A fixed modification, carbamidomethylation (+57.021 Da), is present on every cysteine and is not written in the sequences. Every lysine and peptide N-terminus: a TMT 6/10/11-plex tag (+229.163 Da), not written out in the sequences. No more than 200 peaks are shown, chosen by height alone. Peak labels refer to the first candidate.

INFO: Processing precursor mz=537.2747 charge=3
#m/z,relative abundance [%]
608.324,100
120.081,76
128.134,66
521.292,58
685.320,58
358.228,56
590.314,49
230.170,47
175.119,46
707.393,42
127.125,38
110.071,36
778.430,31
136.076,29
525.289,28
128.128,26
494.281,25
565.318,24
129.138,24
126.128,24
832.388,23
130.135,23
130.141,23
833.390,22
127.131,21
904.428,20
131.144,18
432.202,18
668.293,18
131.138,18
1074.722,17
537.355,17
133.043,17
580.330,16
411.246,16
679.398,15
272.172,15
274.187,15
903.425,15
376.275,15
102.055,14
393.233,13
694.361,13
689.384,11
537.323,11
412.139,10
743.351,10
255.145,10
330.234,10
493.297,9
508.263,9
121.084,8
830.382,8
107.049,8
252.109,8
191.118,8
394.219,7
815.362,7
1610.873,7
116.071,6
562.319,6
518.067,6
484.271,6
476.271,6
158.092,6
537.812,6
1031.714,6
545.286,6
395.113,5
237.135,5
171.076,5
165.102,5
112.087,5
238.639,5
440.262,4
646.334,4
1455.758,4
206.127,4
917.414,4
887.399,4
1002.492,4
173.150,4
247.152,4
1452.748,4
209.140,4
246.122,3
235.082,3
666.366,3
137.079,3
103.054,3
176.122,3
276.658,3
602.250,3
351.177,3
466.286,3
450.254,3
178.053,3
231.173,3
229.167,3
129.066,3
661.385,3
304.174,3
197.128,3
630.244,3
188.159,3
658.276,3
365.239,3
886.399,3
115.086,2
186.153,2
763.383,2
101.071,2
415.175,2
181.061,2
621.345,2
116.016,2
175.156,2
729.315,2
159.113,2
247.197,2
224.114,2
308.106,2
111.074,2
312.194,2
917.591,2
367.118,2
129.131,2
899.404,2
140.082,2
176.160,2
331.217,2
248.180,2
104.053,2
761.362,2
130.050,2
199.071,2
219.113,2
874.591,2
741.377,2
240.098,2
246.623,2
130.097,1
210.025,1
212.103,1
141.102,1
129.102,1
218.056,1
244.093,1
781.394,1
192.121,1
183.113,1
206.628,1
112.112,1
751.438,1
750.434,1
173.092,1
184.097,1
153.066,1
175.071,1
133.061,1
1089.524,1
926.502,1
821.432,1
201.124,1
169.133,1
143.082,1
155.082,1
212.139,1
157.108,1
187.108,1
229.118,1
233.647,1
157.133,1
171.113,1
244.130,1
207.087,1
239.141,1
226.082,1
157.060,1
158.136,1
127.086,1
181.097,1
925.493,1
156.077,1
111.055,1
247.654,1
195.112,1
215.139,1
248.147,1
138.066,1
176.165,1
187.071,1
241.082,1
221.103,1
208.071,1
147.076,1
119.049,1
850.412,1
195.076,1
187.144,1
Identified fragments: y(1)+ +R 175.12, y(2)+ +V 274.19, y(3)+ +H 411.25, y(3)++ 206.13, y(4)+ +N 525.29, y(5)+ +C 685.32, y(6)+ +F 832.39, y(7)+ +A 903.43, y(8)+ +V 1002.49, y(9)+ +S 1089.52, b(1)+ +Q 358.23, b(2)+ +Y 521.29, b(3)+ +S 608.32, b(4)+ +V 707.39, b(5)+ +A 778.43, b(6)+ +F 925.49, y(1)-H2O+ 157.11, y(1)-NH3+ 158.09, y(3)-H2O+ 393.23, y(3)-NH3+ 394.22, y(4)-NH3+ 508.26, y(5)-NH3+ 668.29, y(6)-NH3+ 815.36, y(7)-NH3+ 886.40, b(3)-H2O+ 590.31, b(4)-H2O+ 689.38, a(1)+ 330.23, a(2)+ 493.30, a(3)+ 580.33, a(4)+ 679.40, a(5)+ 750.43, int SV-CO 159.11, int VA 171.11, int SV 187.11, int AF-CO 191.12, int HV-CO 209.14, int AF 219.11, int NH-CO 224.11, int HV 237.14, int NH 252.11, int FC 308.11, int NHV 351.18, int CNH 412.14, imm Q 101.07, imm H 110.07, imm R-NH3 112.09, imm F 120.08, imm C(cam) 133.04, imm Y 136.08, whole tag 230.17, tag reporter 126.13, tag reporter 127.13, tag reporter 127.13, tag reporter 128.13, tag reporter 128.13, tag reporter 129.13, tag reporter 129.14, tag reporter 130.14, tag reporter 130.14, tag reporter 131.14, tag reporter 131.14, imm H isotope 111.07, imm F isotope 121.08, imm Y isotope 137.08, y(1)+ isotope 176.12, int AF-CO isotope 192.12, y(3)++ isotope 206.63, whole tag isotope 231.17, y(6)+ isotope 833.39
Top hit: QYSVAFCNHVR, probability 99%
Matched intensity: 72% | Backbone bonds with an ion: 10 of 10 | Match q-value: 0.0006 | From protein: Protein Niban 1 (NIBAN1, Q9BZQ8) | Protein positions: 35-45 | Species: Homo sapiens | Order taken from the database: none

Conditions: Taxonomy: Homo sapiens. The proteins had been digested by trypsin. The spectra were recorded on Q Exactive HF-X. Multiply charged fragments may be listed at their singly charged m/z, since the data were charge-deconvoluted.